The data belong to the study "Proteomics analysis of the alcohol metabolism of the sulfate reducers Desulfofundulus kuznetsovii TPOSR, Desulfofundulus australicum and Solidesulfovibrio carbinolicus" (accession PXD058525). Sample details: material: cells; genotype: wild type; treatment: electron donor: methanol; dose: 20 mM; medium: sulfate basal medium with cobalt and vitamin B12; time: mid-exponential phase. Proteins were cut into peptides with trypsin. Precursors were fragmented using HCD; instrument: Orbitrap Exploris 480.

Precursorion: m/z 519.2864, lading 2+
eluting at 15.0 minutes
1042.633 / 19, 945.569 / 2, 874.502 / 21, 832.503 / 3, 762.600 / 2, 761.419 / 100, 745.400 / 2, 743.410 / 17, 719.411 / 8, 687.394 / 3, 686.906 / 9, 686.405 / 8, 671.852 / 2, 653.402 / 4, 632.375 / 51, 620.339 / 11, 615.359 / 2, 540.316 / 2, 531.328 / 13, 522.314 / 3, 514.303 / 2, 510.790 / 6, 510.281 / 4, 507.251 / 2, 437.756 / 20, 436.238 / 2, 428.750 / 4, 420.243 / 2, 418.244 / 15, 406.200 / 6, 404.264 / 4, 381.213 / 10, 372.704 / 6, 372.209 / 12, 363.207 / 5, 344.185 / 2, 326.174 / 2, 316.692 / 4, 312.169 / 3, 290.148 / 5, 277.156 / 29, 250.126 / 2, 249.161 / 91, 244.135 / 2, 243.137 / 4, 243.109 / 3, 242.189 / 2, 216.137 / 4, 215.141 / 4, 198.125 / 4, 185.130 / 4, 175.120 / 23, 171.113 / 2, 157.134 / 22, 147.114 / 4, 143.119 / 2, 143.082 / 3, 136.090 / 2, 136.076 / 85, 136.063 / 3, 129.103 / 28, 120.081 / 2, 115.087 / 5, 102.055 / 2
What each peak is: y6+ 761.419, a2+ 249.161, imm. Y 136.076, y5+ 632.375, b2+ 277.156, y1+ 175.120, y7+ 874.502, y7++ 437.756, y6-H2O+ 743.410, y3+ 418.244, y4+ 531.328, y6-H2O++ 372.209, b5+ 620.339, y6++ 381.213, y6-NH3++ 372.704, b3+ 406.200, y2+ 290.148, precursor-H2O++ 510.281, y7-H2O++ 428.750, y5++ 316.692, int(TL) 215.141, int(LE) 243.137, y4-NH3+ 514.303, int(LK) 242.189, int(LET) 344.185, b4+ 507.251, imm. E 102.055, int(LET-H2O) 326.174
Sequence: YLETLKDR
Conf.: very strong, 99%
Runners-up: none
Calculated monoisotopic mass: 1036.5553 Da; Matched intensity: 75%; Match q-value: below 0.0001; Protein match: phosphoenolpyruvate carboxykinase (ATP) (C3Y92_12355, A0A4P6HLF3); Location: 539-546; Order not shown by the fragments: none